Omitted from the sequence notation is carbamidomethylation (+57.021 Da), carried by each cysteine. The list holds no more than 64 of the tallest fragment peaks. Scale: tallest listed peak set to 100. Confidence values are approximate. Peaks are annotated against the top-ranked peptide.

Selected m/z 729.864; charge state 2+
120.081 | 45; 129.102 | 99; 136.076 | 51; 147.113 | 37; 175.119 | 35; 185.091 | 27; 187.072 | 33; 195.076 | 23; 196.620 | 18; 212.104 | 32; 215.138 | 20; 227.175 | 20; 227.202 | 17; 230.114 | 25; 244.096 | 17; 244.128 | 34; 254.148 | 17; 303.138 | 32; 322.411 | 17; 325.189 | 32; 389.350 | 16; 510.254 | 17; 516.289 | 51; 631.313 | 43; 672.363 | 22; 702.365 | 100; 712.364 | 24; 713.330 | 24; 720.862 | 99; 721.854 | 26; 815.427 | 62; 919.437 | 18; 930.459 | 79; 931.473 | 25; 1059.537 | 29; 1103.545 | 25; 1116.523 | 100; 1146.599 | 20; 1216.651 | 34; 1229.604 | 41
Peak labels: y1 at 175.119, internal GE at 187.072, b2-H2O at 212.104, internal TL at 215.138, b2 at 230.114, b3-H2O at 325.189, y5 at 516.289, y6 at 631.313, y7 at 702.365, precursor-H2O^2 at 720.862, y8 at 815.427, y9 at 930.459, y11 at 1116.523, y12 at 1229.604
ID: QTLGEDLADNGGLR
Probability: 99%
Formula: C59H99N19O24 | Calculated mass: 1457.7110 Da | Bonds covered: 8 of 13 | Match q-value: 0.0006 | Observed mass: 1457.713 Da | Order taken from the database: Q1-T2, G4-E5, N10-L13

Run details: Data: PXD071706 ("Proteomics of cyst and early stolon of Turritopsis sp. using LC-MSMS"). Proteins were subjected to digestion with trypsin. Instrument used: LTQ Orbitrap. Fragmentation used: HCD.